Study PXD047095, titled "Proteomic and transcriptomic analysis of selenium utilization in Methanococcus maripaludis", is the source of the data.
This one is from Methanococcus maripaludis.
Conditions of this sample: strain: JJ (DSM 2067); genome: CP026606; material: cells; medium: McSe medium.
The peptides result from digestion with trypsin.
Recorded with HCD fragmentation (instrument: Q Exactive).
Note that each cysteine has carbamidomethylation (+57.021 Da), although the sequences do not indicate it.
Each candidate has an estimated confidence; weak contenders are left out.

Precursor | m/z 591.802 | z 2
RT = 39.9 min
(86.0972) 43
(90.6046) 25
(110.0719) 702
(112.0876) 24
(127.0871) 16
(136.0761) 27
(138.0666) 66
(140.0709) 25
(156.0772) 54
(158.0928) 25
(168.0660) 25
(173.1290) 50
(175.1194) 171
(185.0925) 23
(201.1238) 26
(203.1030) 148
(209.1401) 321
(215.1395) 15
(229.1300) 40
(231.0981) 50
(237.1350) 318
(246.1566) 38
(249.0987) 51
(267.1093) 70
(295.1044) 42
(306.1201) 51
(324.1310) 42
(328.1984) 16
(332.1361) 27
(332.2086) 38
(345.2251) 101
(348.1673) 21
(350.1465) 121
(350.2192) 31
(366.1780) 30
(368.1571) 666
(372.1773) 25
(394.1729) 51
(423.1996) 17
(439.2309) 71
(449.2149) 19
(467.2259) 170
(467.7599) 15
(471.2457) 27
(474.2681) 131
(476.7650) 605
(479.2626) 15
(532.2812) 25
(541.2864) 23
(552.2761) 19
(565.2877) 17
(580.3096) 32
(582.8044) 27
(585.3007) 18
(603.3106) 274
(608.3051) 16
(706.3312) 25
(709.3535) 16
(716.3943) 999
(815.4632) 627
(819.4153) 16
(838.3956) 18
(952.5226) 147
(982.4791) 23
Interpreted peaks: 175.1194 is y1, 706.3312 is y6, 819.4153 is y7, 982.4791 is y8, 201.1238 is b2, 158.0928 is y1-NH3, 173.1290 is a2, 86.0972 is imm(L/I), 112.0876 is imm(R-NH3), 136.0761 is imm(Y)
Interpretation: TVYIQCVGSR [0.90]
Elemental formula: C50H83N15O16S; Matched intensity: 6%; Cleavages seen: 4 of 9; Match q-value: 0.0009; Protein's organism: Methanococcus maripaludis; Precursor neutral mass: 1181.589 Da